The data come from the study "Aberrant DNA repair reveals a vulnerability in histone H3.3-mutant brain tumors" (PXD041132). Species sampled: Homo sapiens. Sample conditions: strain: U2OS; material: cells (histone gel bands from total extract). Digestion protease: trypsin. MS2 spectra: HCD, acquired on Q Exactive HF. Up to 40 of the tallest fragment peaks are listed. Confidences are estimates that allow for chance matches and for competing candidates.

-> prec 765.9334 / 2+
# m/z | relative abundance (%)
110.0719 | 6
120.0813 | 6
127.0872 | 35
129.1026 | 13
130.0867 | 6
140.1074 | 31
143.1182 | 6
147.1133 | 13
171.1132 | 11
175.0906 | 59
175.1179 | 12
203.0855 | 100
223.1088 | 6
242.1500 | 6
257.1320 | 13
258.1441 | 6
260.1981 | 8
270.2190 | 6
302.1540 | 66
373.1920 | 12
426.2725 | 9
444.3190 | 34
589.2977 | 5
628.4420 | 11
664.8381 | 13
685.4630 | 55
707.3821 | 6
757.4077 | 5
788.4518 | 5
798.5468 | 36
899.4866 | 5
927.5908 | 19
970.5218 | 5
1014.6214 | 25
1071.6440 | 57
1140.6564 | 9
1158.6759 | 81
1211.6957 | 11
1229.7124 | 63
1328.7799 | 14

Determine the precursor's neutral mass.
1529.852 Da. Working: subtract the proton mass 1.00728 from the m/z, then multiply by 2.

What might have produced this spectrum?
AMVASGSELGK(prop)K(prop)LK
ID confidence: 90%
Lower-ranked matches: none close

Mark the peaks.
147.1133: y1+, 260.1981: y2+, 444.3190: y3+, 628.4420: y4+, 685.4630: y5+, 798.5468: y6+, 927.5908: y7+, 1014.6214: y8+, 1071.6440: y9+, 1158.6759: y10+, 1229.7124: y11+, 1328.7799: y12+, 203.0855: b2+, 302.1540: b3+, 373.1920: b4+, 129.1026: y1-H2O+, 130.0867: y1-NH3+, 1140.6564: y10-H2O+, 1211.6957: y11-H2O+, 175.0906: a2+, 143.1182: internal-VA-CO, 171.1132: internal-VA, 242.1500: internal-GK(prop), 258.1441: internal-VAS, 426.2725: internal-GK(prop)K(prop)

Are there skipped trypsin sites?
None present.

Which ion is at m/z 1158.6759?
The peak at m/z 1158.6759 is the ion y10+, which here means the last 10 residues (SGSELGKKLK), charge 1+.

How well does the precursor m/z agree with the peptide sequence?
Calculated m/z 765.9316 implies an error of +2.3 ppm.

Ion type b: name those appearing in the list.
b2, b3 and b4.